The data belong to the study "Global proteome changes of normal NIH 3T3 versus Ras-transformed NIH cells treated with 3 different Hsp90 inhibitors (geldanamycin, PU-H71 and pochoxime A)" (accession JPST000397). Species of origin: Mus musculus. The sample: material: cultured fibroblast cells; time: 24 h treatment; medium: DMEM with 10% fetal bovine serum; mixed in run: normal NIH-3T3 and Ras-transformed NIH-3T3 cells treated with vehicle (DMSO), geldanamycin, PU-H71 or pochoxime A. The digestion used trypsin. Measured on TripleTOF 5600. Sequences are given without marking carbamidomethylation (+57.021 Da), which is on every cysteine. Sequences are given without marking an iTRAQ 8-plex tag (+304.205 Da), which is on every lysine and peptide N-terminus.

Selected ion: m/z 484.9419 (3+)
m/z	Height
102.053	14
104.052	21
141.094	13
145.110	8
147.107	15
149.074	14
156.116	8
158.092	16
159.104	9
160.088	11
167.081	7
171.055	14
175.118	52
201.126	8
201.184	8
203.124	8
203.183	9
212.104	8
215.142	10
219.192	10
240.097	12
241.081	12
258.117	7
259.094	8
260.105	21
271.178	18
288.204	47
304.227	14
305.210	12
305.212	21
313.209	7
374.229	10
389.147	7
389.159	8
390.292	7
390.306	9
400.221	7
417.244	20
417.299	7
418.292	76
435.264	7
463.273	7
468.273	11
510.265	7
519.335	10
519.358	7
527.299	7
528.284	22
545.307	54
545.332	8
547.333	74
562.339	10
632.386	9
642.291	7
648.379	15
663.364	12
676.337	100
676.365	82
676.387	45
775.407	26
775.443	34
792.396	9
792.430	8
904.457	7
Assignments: y1 (175.118) | y5 (663.364) | y6 (792.396) | b2 (463.273) | y1-NH3 (158.092) | imm M (104.052) | tag ion (305.212)
Candidate: SAVVEMLIMR (0.60); alternatively YIPDICVIR (0.05); alternatively another sequence or form (0.35)
The fragments do not clearly separate these candidates.